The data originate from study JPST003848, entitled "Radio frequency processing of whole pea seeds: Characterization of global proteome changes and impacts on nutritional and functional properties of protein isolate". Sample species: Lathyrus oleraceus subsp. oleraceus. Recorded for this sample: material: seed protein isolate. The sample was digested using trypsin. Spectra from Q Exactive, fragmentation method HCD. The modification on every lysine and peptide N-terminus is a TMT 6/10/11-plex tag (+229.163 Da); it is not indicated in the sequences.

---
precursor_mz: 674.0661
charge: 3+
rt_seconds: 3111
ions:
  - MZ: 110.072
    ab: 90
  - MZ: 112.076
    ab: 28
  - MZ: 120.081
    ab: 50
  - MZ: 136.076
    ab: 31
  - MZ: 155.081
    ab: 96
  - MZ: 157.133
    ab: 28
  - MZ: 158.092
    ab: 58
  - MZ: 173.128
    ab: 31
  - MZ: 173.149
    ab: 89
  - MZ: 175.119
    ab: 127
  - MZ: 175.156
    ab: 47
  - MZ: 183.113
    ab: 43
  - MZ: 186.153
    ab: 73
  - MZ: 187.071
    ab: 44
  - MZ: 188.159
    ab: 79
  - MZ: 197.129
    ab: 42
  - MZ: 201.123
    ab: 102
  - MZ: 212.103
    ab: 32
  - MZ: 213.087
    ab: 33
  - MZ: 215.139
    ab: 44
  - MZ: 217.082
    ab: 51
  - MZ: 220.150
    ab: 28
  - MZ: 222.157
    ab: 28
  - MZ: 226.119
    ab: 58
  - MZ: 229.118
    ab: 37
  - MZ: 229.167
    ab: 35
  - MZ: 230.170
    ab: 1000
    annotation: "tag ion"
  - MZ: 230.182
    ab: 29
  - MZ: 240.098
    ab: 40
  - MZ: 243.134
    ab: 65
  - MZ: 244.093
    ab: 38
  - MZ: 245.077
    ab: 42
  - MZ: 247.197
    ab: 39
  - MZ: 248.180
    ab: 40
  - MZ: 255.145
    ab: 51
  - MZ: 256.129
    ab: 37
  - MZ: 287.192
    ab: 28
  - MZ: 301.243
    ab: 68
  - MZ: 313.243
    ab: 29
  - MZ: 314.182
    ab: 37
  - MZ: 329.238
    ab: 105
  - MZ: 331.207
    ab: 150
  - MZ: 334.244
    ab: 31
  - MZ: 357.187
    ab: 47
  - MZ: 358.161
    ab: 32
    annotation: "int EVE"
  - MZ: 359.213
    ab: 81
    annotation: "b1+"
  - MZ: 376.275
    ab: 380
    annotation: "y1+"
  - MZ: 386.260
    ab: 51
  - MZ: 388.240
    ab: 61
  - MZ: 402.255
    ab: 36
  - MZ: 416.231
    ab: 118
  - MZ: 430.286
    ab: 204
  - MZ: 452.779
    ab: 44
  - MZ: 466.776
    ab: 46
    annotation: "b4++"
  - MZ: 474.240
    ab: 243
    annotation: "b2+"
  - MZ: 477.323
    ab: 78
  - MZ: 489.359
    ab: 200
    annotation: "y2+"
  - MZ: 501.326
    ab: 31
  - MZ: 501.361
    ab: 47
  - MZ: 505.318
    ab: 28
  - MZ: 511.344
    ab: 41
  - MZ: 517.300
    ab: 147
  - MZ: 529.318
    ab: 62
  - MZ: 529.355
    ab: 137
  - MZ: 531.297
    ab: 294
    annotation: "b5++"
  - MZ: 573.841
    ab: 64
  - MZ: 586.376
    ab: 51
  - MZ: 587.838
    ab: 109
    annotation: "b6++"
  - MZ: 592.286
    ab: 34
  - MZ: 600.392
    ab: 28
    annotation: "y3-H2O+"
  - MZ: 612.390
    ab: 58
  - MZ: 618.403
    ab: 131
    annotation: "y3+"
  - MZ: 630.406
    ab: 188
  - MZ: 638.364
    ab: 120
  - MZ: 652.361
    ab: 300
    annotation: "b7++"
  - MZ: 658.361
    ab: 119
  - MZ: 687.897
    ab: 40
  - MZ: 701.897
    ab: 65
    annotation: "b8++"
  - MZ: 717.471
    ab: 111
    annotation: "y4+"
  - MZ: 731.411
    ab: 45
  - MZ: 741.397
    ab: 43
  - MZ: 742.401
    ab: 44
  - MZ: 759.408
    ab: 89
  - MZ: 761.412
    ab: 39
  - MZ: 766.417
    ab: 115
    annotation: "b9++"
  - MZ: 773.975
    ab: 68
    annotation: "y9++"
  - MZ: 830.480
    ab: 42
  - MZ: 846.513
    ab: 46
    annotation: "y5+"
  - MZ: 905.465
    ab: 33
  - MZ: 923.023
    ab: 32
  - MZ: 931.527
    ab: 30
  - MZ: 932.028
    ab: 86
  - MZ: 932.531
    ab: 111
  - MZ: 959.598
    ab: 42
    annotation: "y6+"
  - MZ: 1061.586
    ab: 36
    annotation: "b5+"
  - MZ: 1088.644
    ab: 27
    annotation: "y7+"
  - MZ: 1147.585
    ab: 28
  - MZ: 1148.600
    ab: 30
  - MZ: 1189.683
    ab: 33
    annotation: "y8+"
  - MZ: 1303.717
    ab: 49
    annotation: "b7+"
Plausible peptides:
1. EDKTELEVELK - very strong
Modified residues: only the fixed ones | Precursor mass error: +2.8 ppm | Explained intensity: 42% | Cleavages seen: 10 of 10 | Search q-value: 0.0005 | Protein: Uncharacterized protein (KIW84_012355, A0A9D5GW67)